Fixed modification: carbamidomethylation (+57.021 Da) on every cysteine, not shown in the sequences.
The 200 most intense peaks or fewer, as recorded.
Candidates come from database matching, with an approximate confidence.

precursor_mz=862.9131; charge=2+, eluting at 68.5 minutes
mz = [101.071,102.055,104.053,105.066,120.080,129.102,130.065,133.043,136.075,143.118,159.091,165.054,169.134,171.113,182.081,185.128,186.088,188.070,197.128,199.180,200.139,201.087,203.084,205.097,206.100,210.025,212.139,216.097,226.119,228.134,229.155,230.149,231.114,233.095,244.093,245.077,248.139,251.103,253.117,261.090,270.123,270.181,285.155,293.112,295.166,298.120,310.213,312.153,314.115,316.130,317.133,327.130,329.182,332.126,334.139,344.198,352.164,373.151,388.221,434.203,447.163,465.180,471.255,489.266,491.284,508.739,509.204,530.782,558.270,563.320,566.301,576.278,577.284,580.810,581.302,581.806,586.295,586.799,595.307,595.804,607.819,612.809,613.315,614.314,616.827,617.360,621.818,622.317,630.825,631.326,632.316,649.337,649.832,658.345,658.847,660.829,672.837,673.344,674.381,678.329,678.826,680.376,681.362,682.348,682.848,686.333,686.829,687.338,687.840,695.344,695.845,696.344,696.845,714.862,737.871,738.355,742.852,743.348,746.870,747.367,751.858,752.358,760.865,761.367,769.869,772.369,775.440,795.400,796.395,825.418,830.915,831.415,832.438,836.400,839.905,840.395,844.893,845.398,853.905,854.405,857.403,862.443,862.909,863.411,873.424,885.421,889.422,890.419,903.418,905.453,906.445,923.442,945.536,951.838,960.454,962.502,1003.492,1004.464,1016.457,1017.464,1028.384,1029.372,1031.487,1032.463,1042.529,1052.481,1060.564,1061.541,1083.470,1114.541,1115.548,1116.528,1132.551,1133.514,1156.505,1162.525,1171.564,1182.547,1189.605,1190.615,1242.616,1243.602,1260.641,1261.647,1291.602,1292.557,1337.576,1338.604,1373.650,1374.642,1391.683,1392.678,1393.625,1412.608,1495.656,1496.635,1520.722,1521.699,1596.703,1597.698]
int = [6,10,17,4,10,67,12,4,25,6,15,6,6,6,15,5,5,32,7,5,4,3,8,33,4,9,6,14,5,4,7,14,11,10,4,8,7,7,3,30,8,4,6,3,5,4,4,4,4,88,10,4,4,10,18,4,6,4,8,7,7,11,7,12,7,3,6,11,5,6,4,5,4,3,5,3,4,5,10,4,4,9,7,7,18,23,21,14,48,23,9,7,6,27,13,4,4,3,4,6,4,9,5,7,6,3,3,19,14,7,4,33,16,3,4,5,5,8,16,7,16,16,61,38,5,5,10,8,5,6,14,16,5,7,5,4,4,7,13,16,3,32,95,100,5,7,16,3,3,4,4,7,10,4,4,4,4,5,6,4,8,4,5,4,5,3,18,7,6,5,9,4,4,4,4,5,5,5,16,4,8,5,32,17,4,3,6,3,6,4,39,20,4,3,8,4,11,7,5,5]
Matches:
- KTSATKGTGLDEAMEW [99%]
Modified residues: none | Formula: C73H117N19O27S | Monoisotopic mass: 1723.8087 Da | Precursor mass error: +1.7 ppm | Explained intensity: 53% | Bond coverage: 11 of 15 | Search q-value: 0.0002 | Observed mass: 1723.812 Da | Stretches of unproven order: K1-T2, S3-A4, T8-L10
What each peak is: {"863.41": "p++ isotope", "862.91": "p++", "316.13": "y2-H2O", "760.87": "b15++", "630.83": "b13++", "1391.68": "b14", "761.37": "b15++ isotope", "205.10": "y1", "696.34": "b14++", "1260.64": "b13", "261.09": "internal ME", "631.33": "b13++ isotope", "617.36": "b6", "621.82": "b13-H2O++", "1392.68": "b14 isotope", "687.34": "b14-H2O++", "1060.56": "b11", "334.14": "y2", "104.05": "imm. M", "1261.65": "b13 isotope", "854.41": "p-NH3++", "751.86": "b15-H2O++", "752.36": "b15-H2O++ isotope", "696.85": "b14++ isotope", "1189.61": "b12", "159.09": "imm. W", "687.84": "b14-H2O++ isotope", "622.32": "b13-H2O++ isotope", "230.15": "b2", "216.10": "internal GTG", "853.91": "p-H2O++", "489.27": "b5", "1520.72": "b15", "530.78": "b11++", "465.18": "y3", "317.13": "y2-H2O isotope", "595.31": "b12++", "233.10": "internal ME-CO", "945.54": "b10", "332.13": "internal EAM", "102.06": "imm. E", "203.08": "internal AM", "388.22": "b4", "245.08": "internal DE", "471.26": "b5-H2O", "171.11": "internal GL", "143.12": "internal GL-CO", "212.14": "b2-H2O", "586.80": "b12-H2O++ isotope", "314.12": "internal EAM-H2O", "1190.62": "b12 isotope", "586.30": "b12-H2O++", "674.38": "b7", "329.18": "internal GTGL", "206.10": "y1 isotope", "595.80": "b12++ isotope", "201.09": "internal EA"}

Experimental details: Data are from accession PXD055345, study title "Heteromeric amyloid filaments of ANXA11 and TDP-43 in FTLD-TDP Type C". The sample was sourced from Homo sapiens. Conditions of this sample: material: prefrontal cortex, sarkosyl-insoluble filament extract; clinical group: FTLD-TDP type C; extract: sarkosyl-insoluble, chymotrypsin digest; fraction: 2. Protease: chymotrypsin. Spectra from Q Exactive Plus, fragmentation method HCD.